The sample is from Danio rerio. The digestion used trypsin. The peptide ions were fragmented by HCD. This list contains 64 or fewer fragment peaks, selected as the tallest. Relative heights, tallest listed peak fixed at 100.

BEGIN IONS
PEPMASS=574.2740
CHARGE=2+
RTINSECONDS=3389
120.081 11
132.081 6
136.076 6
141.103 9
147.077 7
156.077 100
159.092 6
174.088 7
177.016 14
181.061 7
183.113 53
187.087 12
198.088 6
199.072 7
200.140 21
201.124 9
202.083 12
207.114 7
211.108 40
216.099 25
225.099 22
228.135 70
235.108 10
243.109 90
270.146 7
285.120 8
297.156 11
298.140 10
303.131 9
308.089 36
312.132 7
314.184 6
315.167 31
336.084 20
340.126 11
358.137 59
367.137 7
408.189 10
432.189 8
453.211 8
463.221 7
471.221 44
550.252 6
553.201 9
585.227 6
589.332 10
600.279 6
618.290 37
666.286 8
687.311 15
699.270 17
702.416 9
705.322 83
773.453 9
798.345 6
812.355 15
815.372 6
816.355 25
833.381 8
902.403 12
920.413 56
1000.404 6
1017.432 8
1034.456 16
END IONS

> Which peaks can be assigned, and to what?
{"120.08": "F immonium", "156.08": "y1", "174.09": "int(NS-CO)", "198.09": "int(SQ-H2O)", "200.14": "a2", "202.08": "int(NS)", "207.11": "int(SF-CO)", "211.11": "b2-NH3", "216.10": "int(SQ)", "225.10": "y2-H2O", "228.14": "b2", "235.11": "int(SF)", "243.11": "y2", "285.12": "int(SQS-H2O)", "297.16": "b3-H2O", "298.14": "b3-NH3", "303.13": "int(SQS)", "315.17": "b3", "340.13": "y3-H2O", "358.14": "y3", "408.19": "y7-H2O²⁺", "453.21": "y4-H2O", "463.22": "int(SFLD)", "471.22": "y4", "600.28": "y5-H2O", "618.29": "y5", "687.31": "y6-H2O", "705.32": "y6", "815.37": "y7-H2O", "816.36": "y7-NH3", "833.38": "y7", "902.40": "y8-H2O", "920.41": "y8", "1017.43": "y9-NH3", "1034.46": "y9"}

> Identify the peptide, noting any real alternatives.
LNSQSFLDSH
Assignment confidence: high, 99%

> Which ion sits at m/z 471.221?
The peak at m/z 471.221 is y4: the last 4 residues (LDSH), charge 1+.

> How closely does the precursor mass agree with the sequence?
The theoretical value, m/z 574.2726, yields a relative error of +2.5 ppm.

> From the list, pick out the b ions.
b2 and b3.

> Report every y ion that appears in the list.
y1, y2, y3, y4, y5, y6, y7, y8 and y9.